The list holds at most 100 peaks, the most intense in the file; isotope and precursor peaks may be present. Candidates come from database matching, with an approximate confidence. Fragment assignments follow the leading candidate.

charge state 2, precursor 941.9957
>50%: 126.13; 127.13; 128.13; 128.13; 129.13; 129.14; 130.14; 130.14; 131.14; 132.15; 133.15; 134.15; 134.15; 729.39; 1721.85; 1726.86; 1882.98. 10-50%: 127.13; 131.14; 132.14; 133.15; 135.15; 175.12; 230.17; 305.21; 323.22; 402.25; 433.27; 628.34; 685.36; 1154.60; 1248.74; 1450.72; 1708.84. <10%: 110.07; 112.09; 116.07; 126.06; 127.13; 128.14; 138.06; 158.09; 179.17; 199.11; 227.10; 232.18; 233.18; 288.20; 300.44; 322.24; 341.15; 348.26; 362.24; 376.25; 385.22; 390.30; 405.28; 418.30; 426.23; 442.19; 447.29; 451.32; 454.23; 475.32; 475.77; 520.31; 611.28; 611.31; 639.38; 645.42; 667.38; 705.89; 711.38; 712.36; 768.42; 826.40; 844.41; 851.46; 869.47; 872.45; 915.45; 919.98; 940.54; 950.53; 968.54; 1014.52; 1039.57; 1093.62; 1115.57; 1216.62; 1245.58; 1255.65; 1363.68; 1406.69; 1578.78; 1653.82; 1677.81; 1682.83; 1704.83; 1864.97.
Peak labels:
175.12,y1
288.20,y2
402.25,y3
628.34,y5
729.39,y6
844.41,y7
915.45,y8
1014.52,y9
1115.57,y10
1216.62,y11
1363.68,y12
1450.72,y13
433.27,b1
520.31,b2
667.38,b3
768.42,b4
869.47,b5
968.54,b6
1039.57,b7
1154.60,b8
1255.65,b9
158.09,y1-NH3
385.22,y3-NH3
611.31,y5-NH3
711.38,y6-H2O
712.36,y6-NH3
851.46,b5-H2O
950.53,b6-H2O
1578.78,b12-NH3
405.28,a1
639.38,a3
940.54,a6
1882.98,precursor
199.11,internal-TP
227.10,internal-PE
341.15,internal-PEN
442.19,internal-TPEN
454.23,internal-PENL
112.09,imm R-NH3
305.21,cleaved tag
126.13,tag reporter
127.13,tag reporter
127.13,tag reporter
127.13,tag reporter
128.13,tag reporter
128.13,tag reporter
128.14,tag reporter
129.13,tag reporter
129.14,tag reporter
130.14,tag reporter
130.14,tag reporter
131.14,tag reporter
131.14,tag reporter
132.14,tag reporter
132.15,tag reporter
133.15,tag reporter
133.15,tag reporter
134.15,tag reporter
134.15,tag reporter
135.15,tag reporter
Leading candidate: [TMTpro]-QSFTTVADTPENLR, probability 99%
Formula: C75[13C]7H132N20[15N]2O28
Intensity explained: 81%
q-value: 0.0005
From protein: Isoform 2 of Nebulette (NEBL, O76041-2)
Position in protein: 60-73
Residues whose order the peaks leave open: P10-E11

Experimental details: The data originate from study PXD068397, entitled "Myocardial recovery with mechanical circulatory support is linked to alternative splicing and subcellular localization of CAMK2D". The origin of the sample is Homo sapiens. Protease for the digest: trypsin. Measurements were performed with Q Exactive HF-X as the instrument. Peaks come from MaxQuant's processed lists, in which most multiply charged fragments are given as 1+.